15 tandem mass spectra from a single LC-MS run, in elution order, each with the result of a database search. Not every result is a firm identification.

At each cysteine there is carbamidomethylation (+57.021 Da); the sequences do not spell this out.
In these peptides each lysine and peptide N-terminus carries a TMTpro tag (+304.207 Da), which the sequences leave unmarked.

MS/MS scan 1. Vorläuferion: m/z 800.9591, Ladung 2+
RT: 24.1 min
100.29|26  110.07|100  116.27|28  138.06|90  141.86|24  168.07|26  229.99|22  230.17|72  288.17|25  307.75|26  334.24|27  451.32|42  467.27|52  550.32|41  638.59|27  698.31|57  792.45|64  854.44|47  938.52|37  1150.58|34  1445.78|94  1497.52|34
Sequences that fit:
* GSTIETEQK | medium, 65%
* none of these | very low, 35%
Marked peaks: 334.24 a1, 451.32 y1, 550.32 b3, 792.45 b5, 938.52 y5, 1150.58 b8

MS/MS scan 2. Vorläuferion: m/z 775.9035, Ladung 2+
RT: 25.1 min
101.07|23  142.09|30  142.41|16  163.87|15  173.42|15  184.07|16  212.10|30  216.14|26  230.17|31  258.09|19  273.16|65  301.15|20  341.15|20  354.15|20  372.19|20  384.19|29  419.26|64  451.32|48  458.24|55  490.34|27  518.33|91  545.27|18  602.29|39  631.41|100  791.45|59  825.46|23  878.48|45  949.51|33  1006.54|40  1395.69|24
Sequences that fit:
* LTEETAGSPGER | low, 55%
* none of these | low, 45%
Marked peaks: 458.24 y4, 545.27 y5, 602.29 y6, 878.48 b5, 949.51 b6, 1006.54 b7

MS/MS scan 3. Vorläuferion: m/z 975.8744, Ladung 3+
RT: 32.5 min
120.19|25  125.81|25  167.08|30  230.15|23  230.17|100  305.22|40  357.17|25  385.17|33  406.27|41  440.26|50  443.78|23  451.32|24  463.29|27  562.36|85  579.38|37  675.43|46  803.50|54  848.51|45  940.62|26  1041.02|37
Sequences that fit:
* TGVIQTSTEQSFSKEDQK | fairly high, 90%
Modifications: only the fixed ones
Precursor error: +3.5 ppm
Bond coverage: 7 of 17
From protein: Microtubule-associated protein 2 (Map2, P20357)
Marked peaks: 305.22 intact tag, 406.27 b1, 451.32 y1, 463.29 b2, 562.36 b3, 579.38 y2, 675.43 b4, 803.50 b5

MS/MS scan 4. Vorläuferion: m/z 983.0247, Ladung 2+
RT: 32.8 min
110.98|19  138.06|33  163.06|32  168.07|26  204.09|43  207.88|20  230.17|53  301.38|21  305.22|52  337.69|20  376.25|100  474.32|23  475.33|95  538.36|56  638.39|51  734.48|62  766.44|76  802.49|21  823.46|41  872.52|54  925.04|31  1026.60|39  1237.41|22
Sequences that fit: unidentified

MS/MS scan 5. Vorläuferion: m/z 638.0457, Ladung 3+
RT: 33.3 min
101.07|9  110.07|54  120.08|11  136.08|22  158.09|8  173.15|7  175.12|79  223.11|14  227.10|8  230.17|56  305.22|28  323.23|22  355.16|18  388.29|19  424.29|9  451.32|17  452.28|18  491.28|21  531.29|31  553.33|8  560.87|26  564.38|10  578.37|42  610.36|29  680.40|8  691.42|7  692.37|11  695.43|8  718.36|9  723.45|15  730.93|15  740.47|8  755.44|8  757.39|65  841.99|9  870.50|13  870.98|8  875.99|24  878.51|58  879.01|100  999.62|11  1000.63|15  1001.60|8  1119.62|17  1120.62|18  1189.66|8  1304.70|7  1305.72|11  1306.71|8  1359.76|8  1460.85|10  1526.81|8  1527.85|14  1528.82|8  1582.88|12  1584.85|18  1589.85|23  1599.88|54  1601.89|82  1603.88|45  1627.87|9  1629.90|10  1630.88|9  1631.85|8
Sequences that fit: none found

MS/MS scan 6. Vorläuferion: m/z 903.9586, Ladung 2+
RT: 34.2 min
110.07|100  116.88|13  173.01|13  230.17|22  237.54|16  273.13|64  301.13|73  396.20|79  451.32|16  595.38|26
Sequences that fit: no confident match

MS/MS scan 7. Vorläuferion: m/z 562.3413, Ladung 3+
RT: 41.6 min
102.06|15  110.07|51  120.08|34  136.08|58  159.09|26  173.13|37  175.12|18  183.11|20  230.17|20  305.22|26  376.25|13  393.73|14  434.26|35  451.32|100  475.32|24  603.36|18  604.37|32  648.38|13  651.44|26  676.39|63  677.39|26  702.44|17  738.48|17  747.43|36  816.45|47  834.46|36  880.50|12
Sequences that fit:
* EEIASISSLK | fairly high, 95%
Modifications: only the fixed ones
Precursor error: +6.9 ppm
Bond coverage: 7 of 9
From protein: Rab GTPase-binding effector protein 1 (Rabep1, O35551)
Marked peaks: 102.06 imm E, 305.22 intact tag, 434.26 b1, 451.32 y1, 651.44 y3, 676.39 b3, 738.48 y4, 747.43 b4, 816.45 b5-H2O, 834.46 b5

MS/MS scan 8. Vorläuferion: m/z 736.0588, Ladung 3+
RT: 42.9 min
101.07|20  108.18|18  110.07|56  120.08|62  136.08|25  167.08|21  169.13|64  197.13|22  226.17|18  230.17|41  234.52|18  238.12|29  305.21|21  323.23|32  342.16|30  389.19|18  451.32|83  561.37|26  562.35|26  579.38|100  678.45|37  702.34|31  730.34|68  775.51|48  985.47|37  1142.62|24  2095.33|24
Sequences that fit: no confident match

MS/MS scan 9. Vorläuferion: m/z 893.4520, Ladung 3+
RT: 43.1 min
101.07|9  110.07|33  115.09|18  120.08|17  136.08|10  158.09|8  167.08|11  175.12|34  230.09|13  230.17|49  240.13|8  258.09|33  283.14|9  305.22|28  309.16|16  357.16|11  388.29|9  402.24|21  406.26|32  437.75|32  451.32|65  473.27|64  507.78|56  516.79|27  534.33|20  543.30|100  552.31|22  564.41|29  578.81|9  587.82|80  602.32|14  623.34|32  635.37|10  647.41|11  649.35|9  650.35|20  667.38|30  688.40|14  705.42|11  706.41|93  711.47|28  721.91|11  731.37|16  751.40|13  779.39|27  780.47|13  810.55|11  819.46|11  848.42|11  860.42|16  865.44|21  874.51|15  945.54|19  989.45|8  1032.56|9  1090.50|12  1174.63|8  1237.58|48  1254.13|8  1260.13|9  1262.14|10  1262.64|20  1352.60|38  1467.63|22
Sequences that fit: unassigned

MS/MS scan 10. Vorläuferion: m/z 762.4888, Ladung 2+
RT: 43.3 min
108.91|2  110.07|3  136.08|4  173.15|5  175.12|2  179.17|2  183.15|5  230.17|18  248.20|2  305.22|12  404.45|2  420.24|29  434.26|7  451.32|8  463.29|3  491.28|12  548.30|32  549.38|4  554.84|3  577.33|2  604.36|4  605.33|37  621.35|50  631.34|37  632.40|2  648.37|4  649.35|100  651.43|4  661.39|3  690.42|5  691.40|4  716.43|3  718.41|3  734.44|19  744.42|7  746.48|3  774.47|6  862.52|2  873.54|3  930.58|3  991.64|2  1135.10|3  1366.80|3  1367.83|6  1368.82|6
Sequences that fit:
* EVAGLVSLK | fairly high, 85%
* none of these | very low, 15%
Modifications: only the fixed ones
Precursor error: +3.3 ppm
Bond coverage: 7 of 8
From protein: Large ribosomal subunit protein uL11m (Mrpl11, Q9CQF0)
Marked peaks: 305.22 intact tag, 434.26 b1, 451.32 y1, 604.36 b3, 651.43 y3, 661.39 b4, 774.47 b5, 873.54 b6, 991.64 y7

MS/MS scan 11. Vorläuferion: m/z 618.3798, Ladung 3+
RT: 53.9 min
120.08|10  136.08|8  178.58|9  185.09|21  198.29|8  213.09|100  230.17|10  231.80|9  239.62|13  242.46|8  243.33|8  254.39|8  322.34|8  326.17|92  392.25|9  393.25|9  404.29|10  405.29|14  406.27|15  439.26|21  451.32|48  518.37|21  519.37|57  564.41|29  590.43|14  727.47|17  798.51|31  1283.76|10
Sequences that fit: no peptide assigned

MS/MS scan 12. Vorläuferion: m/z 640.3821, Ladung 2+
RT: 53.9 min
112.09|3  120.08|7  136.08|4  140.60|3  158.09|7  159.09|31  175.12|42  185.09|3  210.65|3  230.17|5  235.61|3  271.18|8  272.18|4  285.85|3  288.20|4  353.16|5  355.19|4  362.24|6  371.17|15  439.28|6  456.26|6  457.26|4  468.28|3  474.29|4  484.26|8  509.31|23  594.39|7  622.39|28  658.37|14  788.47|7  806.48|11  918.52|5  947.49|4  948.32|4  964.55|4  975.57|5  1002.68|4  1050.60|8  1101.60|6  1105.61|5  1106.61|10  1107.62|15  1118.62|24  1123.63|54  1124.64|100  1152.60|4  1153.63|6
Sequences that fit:
* GFLPSWLR | fairly high, 90%
Modifications: only the fixed ones
Precursor error: +6.8 ppm
Bond coverage: 6 of 7
From protein: Mitochondrial uncoupling protein 4 (Slc25a27, Q9D6D0)
Marked peaks: 112.09 imm R-NH3, 120.08 imm F, 158.09 y1-NH3, 159.09 imm W, 175.12 y1, 271.18 y2-NH3, 288.20 y2, 353.16 int. PSW-H2O, 362.24 b1, 371.17 int. PSW, 457.26 y3-NH3, 474.29 y3, 484.26 int. LPSW, 509.31 b2, 594.39 a3, 622.39 b3, 658.37 y5, 788.47 b5-H2O, 806.48 b5, 918.52 y7

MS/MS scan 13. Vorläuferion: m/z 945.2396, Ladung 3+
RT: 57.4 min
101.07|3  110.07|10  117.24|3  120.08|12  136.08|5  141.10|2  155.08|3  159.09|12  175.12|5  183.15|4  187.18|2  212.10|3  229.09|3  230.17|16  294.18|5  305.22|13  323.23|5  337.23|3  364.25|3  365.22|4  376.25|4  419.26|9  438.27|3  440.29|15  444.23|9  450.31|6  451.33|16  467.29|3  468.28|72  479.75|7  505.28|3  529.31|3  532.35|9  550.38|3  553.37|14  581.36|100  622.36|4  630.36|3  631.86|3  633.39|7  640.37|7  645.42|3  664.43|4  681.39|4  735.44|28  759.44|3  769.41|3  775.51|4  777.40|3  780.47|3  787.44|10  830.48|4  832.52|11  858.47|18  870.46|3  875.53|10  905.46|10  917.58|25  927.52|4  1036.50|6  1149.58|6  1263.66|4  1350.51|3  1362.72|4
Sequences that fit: unknown

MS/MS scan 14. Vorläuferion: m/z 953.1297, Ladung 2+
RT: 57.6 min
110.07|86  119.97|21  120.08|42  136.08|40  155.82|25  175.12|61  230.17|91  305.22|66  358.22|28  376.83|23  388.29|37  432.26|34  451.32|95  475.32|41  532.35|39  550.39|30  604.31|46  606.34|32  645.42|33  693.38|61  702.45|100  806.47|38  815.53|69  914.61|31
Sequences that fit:
* GLGLGIVAGSLLVK | fairly high, 95%
Modifications: only the fixed ones
Precursor error: +6.8 ppm
Bond coverage: 8 of 13
From protein: Mannose-P-dolichol utilization defect 1 protein (Mpdu1, Q9R0Q9)
Marked peaks: 305.22 intact tag, 451.32 y1, 475.32 b2, 532.35 b3, 550.39 y2, 645.42 b4, 702.45 b5, 815.53 b6, 914.61 b7

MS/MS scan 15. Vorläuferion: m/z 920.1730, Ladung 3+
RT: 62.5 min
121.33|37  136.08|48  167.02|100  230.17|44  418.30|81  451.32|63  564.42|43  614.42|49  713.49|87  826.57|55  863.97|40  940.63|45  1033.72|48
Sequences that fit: no peptide assigned

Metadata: Sample: Mus musculus. Sample details: material: medial prefrontal cortex. Proteolysis: trypsin. Acquisition was done on Orbitrap Fusion Lumos.